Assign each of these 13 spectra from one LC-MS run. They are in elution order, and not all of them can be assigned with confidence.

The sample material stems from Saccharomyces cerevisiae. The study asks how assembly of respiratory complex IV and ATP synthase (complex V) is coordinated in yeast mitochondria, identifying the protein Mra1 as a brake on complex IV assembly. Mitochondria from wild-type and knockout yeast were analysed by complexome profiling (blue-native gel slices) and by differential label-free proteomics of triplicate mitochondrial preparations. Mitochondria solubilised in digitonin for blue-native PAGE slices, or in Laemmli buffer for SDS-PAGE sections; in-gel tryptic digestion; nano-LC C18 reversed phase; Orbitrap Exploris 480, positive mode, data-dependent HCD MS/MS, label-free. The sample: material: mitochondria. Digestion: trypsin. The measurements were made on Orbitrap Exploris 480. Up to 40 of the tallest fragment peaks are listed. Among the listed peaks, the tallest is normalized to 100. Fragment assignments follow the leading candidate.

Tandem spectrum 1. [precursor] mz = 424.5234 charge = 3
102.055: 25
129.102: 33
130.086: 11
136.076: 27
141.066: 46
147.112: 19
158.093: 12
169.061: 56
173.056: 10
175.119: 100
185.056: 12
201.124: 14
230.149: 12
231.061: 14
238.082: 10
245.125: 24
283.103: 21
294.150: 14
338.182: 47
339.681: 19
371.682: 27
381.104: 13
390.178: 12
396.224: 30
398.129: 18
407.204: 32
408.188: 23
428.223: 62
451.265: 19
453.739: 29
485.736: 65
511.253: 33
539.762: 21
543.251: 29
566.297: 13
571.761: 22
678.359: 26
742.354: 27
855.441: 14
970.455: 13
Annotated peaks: y1 +K at 147.112, y2 +M[Oxidation] at 294.150, y5 +YRE at 742.354, y5 2+ at 371.682, y6 +L at 855.441, y6 2+ at 428.223, y7 +D at 970.455, y7 2+ at 485.736, y8 2+ +N[Deamidated] at 543.251, y9 2+ +G at 571.761, y1-H2O at 129.102, y1-NH3 at 130.086, y2-CH4SO at 230.149, y5-CH4SO at 678.359, y5-CH4SO 2+ at 339.681, y6-CH4SO 2+ at 396.224, y7-CH4SO 2+ at 453.739, y8-CH4SO 2+ at 511.253, y9-CH4SO 2+ at 539.762, b2-H2O at 169.061, a1 at 102.055, Imm-Y at 136.076
Possible peptides: {"EGN[Deamidated]DLYREM[Oxidation]K": "98%"}
Mods: deamidation on N3 and oxidation on M9 | Chemical formula: C52H82N14O21S | Intensity explained: 58% | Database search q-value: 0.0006 | Organism: Saccharomyces cerevisiae | Observed mass: 1270.548 Da | Order taken from the database: Y6-E8

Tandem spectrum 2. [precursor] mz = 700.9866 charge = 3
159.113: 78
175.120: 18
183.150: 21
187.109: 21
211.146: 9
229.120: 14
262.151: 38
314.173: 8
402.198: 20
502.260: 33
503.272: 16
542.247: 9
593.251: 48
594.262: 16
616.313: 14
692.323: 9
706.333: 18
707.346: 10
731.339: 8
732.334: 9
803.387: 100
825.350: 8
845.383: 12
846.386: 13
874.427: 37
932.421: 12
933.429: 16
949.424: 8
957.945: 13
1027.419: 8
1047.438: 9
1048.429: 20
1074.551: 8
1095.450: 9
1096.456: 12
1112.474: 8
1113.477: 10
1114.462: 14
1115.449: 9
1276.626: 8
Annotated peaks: y1 +R at 175.120, y2 +S at 262.151, y5 +SED at 593.251, y6 +I at 706.333, y7 +P at 803.387, y7 2+ at 402.198, y8 +A at 874.427, y10 +SI at 1074.551, y12 +SN[Deamidated] at 1276.626, b2 +SV at 187.109, b8 at 825.350, b10 +SN[Deamidated] at 1027.419, b11 +S at 1114.462, y18-NH3 2+ at 949.424, a2 at 159.113, int. PI-CO at 183.150, int. PI at 211.146, int. PISED at 542.247
Possible peptides: {"SVNSDGHQSN[Deamidated]SIAPISEDSR": "85%", "SVN[Deamidated]SDGHQSNSIAPISEDSR": "5%"}
Too few site-determining ions to place the modification firmly.
Mods: deamidation on N10 | Chemical formula: C83H133N27O37 | Intensity explained: 63% | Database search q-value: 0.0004 | Organism: Saccharomyces cerevisiae | Observed mass: 2099.938 Da | Order taken from the database: S1-V2, N3-Q8, S9-N10, S16-D18

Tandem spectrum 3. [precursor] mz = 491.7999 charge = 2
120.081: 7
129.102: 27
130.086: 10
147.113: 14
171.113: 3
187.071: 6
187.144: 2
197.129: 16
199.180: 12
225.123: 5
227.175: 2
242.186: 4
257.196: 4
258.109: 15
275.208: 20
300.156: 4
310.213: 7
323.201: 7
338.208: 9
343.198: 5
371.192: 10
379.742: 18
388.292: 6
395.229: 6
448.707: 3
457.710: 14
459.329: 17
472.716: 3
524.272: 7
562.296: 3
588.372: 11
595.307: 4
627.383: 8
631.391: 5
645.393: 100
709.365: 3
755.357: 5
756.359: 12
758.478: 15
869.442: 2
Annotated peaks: y1 +K at 147.113, y2 +K at 275.208, y3 +L at 388.292, y5 +EQ at 645.393, y5 2+ at 323.201, y6 +L at 758.478, y6 2+ at 379.742, b2 +[Glu->pyro-Glu]-EI at 225.123, b3 +L at 338.208, b5 +EQ at 595.307, y1-H2O at 129.102, y1-NH3 at 130.086, y2-H2O at 257.196, y5-H2O at 627.383, a2 at 197.129, a3 at 310.213, int. IL-CO at 199.180, int. IL at 227.175, int. LK at 242.186, int. EQ at 258.109, int. LEQ at 371.192
Possible peptides: {"[Glu->pyro-Glu]-EILEQLKK": "75%", "something unlisted": "25%"}
Observed mass: 981.585 Da

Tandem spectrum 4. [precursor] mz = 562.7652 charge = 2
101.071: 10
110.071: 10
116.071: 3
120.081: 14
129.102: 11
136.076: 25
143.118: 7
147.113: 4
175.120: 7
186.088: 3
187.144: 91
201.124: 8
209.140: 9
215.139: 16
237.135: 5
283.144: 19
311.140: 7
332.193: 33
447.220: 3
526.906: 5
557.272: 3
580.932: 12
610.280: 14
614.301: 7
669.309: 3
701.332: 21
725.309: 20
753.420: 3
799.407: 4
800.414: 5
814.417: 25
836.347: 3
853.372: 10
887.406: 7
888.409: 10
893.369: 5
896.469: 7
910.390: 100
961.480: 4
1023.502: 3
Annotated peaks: y1 +R at 175.120, y3 +D[Methyl]E[Methyl] at 447.220, y4 +Y at 610.280, y5 +D at 725.309, y6 +Q at 853.372, y7 +G at 910.390, b2 +TL at 215.139, y6-NH3 at 836.347, y7-NH3 at 893.369, a2 at 187.144, int. GQ at 186.088, Imm-Q at 101.071, Imm-Y at 136.076
Possible peptides: {"TLGQDYD[Methyl]E[Methyl]R": "70%", "TLGQDYDE[Methyl]R[Methyl]": "20%"}
Too few site-determining ions to place the modification firmly.
Organism: Saccharomyces cerevisiae | Observed mass: 1123.516 Da

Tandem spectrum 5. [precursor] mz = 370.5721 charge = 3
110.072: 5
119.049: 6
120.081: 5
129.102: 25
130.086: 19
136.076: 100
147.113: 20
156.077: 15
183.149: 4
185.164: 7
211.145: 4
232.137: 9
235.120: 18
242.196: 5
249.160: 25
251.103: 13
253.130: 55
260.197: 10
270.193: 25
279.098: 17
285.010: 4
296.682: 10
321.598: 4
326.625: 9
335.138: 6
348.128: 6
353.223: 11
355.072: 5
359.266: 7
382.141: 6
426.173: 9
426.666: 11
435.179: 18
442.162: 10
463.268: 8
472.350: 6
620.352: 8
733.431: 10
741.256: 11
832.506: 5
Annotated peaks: y1 +K at 147.113, y2 +I at 260.197, y3 +V at 359.266, y4 +I at 472.350, b2 +RL at 270.193, y1-H2O at 129.102, y1-NH3 at 130.086, b6-H2O at 620.352, b7-H2O at 733.431, b8-H2O at 832.506, a2 at 242.196
Possible peptides: {"RLPS[Dehydrated]TTIVIK": "30%", "RLPST[Dehydrated]TIVIK": "30%", "RLPSTT[Dehydrated]IVIK": "30%"}
Too few site-determining ions to place the modification firmly.
Organism: Saccharomyces cerevisiae | Observed mass: 1108.694 Da

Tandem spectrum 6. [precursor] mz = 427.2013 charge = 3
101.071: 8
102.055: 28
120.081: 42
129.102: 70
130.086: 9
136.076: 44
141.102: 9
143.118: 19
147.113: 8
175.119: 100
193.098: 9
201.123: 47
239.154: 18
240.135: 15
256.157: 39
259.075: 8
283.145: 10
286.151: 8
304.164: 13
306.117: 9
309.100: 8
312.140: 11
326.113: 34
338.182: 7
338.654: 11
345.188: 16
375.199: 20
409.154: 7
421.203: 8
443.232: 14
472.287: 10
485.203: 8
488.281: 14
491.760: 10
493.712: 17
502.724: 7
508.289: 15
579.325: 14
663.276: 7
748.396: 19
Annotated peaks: y1 +R at 175.119, y2 +E at 304.164, y3 +A at 375.199, y4 +L at 488.281, y2-H2O at 286.151, y5-H2O 2+ at 312.140, y8-H2O 2+ at 502.724, b2-H2O at 240.135, a1 at 102.055, parent-H2O 3+ at 421.203, Imm-F at 120.081, Imm-Y at 136.076
Possible peptides: {"EKFYAELAER with an aluminium ion in place of three protons (+23.958 Da); the site is not settled": "40%", "something unlisted": "60%"}
Observed mass: 1278.582 Da

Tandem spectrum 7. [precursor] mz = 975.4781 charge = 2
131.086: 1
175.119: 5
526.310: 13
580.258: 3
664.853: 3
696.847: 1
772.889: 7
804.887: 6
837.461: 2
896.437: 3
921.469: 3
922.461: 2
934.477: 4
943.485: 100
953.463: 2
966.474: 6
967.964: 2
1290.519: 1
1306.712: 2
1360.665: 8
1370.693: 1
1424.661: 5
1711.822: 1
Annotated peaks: y1 +R at 175.119, y4 +THI at 526.310, y7 +PVD at 837.461, b5 at 580.258, b13 at 1424.661, y12-CH4SO at 1306.712, b13-CH4SO at 1360.665, parent-CH4SO 2+ at 943.485, parent-H2O 2+ at 966.474
Possible peptides: {"LLDTDTSM[Oxidation]VVPVDTHIR and a sodium ion in place of a proton (+21.982 Da), position not fixed by the fragments": "40%", "something unlisted": "60%"}
Observed mass: 1948.942 Da

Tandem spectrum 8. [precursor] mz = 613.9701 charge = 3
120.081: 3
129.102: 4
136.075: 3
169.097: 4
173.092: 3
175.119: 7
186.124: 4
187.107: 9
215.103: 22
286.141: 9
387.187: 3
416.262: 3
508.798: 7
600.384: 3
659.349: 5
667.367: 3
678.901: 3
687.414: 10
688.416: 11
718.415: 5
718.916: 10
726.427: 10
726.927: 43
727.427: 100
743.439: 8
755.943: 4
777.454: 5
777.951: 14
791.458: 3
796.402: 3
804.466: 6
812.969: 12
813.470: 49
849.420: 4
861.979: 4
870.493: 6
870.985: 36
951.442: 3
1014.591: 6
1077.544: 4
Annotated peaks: y1 +R at 175.119, y3 +QI at 416.262, y5 +NE at 659.349, y6 +W[Trp->Kynurenin] at 849.420, y8 +DI at 1077.544, y13 2+ at 796.402
Possible peptides: {"TM[Oxidation]GESIKDIW[Trp->Kynurenin]NEQIR": "40%", "something unlisted": "60%"}
Observed mass: 1838.888 Da

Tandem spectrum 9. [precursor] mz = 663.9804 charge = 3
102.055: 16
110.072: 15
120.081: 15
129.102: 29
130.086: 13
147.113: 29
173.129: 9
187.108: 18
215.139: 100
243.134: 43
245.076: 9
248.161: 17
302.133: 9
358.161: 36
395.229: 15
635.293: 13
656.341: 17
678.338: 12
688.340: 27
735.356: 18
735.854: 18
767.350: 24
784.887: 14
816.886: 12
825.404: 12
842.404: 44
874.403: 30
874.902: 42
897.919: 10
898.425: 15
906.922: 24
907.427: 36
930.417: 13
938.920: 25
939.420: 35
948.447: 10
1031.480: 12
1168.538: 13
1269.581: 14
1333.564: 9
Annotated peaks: nothing assigned
Possible peptides: unidentified
Observed mass: 1988.919 Da

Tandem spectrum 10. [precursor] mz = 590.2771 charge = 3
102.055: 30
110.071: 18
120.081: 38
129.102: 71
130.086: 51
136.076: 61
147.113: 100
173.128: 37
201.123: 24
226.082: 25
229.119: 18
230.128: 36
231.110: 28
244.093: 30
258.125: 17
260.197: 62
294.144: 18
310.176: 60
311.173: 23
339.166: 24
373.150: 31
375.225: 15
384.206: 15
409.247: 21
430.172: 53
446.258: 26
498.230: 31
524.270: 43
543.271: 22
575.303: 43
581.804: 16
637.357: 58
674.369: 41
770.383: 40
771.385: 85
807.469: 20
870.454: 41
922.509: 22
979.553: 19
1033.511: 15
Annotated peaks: y1 +K at 147.113, y2 +L at 260.197, y3 +D at 375.225, y4 +A at 446.258, y5 +E at 575.303, y6 +V at 674.369, b2 +EN at 244.093, y1-H2O at 129.102, y1-NH3 at 130.086, y8-NH3 at 870.454, b2-H2O at 226.082, b3-H2O at 339.166, a1 at 102.055
Possible peptides: {"ENLEVSGENVVEADLK, carrying an aluminium ion in place of three protons (+23.958 Da) at an undetermined site": "40%", "something unlisted": "60%"}
Observed mass: 1767.809 Da

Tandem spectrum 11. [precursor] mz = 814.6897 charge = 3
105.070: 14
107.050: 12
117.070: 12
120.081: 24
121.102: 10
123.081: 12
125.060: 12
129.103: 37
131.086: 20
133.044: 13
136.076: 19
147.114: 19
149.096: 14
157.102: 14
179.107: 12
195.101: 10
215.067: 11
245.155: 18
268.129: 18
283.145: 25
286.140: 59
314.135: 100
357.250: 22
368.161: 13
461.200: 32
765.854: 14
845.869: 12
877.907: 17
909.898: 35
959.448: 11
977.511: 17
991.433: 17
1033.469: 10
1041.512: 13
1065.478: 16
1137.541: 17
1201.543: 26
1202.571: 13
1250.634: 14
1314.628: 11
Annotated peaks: y1 +K at 147.114, y3 +PI at 357.250, y10 at 1041.512, y11 +C[Carbamidomethyl] at 1201.543, y12 +L at 1314.628, y14 2+ +SE at 765.854, y15 2+ +C[Carbamidomethyl] at 845.869, y17 2+ +GA at 909.898, y18 2+ +Y at 991.433, b2 +[Formyl]-EG at 215.067, b3 +V at 314.135, b4 +F at 461.200, y1-H2O at 129.103, y10-CH4SO at 977.511, y11-CH4SO at 1137.541, y12-CH4SO at 1250.634, a3 at 286.140, int. FYG at 368.161, Imm-F at 120.081, Imm-C(cam) at 133.044, Imm-Y at 136.076
Possible peptides: {"[Formyl]-EGVFYGAC[Carbamidomethyl]SELC[Carbamidomethyl]GTGHANM[Oxidation]PIK": "85%", "something unlisted": "15%"}
Mods: formylation on the N-terminus, carbamidomethylation on C8, carbamidomethylation on C12 and oxidation on M19 | Chemical formula: C103H156N28O35S3 | Intensity explained: 66% | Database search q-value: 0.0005 | Organism: Saccharomyces cerevisiae | Observed mass: 2441.047 Da | Order taken from the database: E1-G2, G6-A7, S9-E10, G13-M19, P20-I21

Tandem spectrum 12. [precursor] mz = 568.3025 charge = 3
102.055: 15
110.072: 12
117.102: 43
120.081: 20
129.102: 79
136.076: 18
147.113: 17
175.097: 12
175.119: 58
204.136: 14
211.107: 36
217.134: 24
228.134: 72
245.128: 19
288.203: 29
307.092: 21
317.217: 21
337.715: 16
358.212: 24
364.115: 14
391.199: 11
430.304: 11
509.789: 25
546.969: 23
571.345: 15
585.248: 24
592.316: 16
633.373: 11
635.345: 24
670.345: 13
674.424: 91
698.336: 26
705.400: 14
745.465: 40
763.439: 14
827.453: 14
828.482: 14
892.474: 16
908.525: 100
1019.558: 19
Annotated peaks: y1 +K at 147.113, y5 at 635.345, y6 +K at 763.439, y7 +E at 892.474, b5 at 585.248, b6 +L at 698.336, y1-H2O at 129.102, y5-CH4SO at 571.345, y7-CH4SO at 828.482, a6 at 670.345, parent-CH4SO 3+ at 546.969, Imm-E at 102.055
Possible peptides: {"[Glu->pyro-Glu]-ETKEDLIEKLEM[Oxidation]VK": "25%", "something unlisted": "75%"}
Observed mass: 1701.886 Da

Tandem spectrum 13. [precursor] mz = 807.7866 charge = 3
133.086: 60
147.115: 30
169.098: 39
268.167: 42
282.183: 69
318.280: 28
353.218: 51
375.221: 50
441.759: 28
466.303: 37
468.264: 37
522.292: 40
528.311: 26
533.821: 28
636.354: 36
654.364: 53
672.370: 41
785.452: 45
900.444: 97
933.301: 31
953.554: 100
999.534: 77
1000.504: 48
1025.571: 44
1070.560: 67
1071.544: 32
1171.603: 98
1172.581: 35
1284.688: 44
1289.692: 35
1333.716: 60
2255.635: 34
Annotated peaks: y1 +K at 147.115, y3 +VE at 375.221, y4 +F at 522.292, y7 +NTY at 900.444, y8 +V at 999.534, y9 +A at 1070.560, y10 +T at 1171.603, y11 +L at 1284.688, b6 at 672.370, b7 +L at 785.452, b9 +PA at 953.554, b3-H2O at 282.183, b6-H2O at 654.364, int. PA at 169.098, int. ALPA at 353.218, int. PAIAL at 466.303
Possible peptides: {"ISVW[Oxidation]VALPAIALTAVNTYFVEK": "70%", "something unlisted": "30%"}
Observed mass: 2420.338 Da